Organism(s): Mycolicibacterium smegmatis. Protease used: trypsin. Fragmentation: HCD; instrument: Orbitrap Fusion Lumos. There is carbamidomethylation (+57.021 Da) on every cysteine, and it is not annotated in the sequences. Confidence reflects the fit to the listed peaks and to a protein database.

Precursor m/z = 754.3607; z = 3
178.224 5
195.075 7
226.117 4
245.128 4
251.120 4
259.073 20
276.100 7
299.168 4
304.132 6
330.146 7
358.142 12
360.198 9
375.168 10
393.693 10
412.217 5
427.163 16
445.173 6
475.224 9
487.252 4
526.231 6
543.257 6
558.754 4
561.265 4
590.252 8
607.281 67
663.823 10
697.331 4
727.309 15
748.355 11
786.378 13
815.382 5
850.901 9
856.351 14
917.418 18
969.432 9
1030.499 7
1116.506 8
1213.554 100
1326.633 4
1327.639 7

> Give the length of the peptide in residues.
20 amino acid residues.

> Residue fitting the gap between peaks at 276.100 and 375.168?
gap=99.068; residue=valine (V); residue mass=99.068

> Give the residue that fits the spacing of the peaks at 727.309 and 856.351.
Gap of 129.042 observed, consistent with residue mass 129.043 for glutamate (E).

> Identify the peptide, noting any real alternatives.
QM[Oxidation]VSVATAMIPFLEHDDANR (99%)

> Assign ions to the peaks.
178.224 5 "unknown"
195.075 7 "unknown"
226.117 4 "unknown"
245.128 4 "MI internal"
251.120 4 "unknown"
259.073 20 "b2-NH3"
276.100 7 "b2"
299.168 4 "unknown"
304.132 6 "TAM internal"
330.146 7 "unknown"
358.142 12 "b3-NH3"
360.198 9 "y3"
375.168 10 "b3"
393.693 10 "unknown"
412.217 5 "unknown"
427.163 16 "unknown"
445.173 6 "b4-NH3"
475.224 9 "y4"
487.252 4 "PFLE internal"
526.231 6 "unknown"
543.257 6 "b5-H2O"
558.754 4 "y9^2"
561.265 4 "b5"
590.252 8 "y5"
607.281 67 "y10^2"
663.823 10 "y11^2"
697.331 4 "unknown"
727.309 15 "y6"
748.355 11 "precursor-H2O^3"
786.378 13 "b8-H2O"
815.382 5 "y14^2"
850.901 9 "y15^2"
856.351 14 "y7"
917.418 18 "b9-H2O"
969.432 9 "y8"
1030.499 7 "b10-H2O"
1116.506 8 "y9"
1213.554 100 "y10"
1326.633 4 "y11"
1327.639 7 "y11 M+1"

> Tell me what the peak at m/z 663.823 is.
Identity of m/z 663.823: y11^2 - the last 11 residues (IPFLEHDDANR), charge 2+.

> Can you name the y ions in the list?
y3, y4, y5, y6, y7, y8, y9, y10, y11, y14 and y15.

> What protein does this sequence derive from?
DNA-directed RNA polymerase subunit beta (rpoB, P60281), residues 576 to 595.

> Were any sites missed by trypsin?
Count: 0.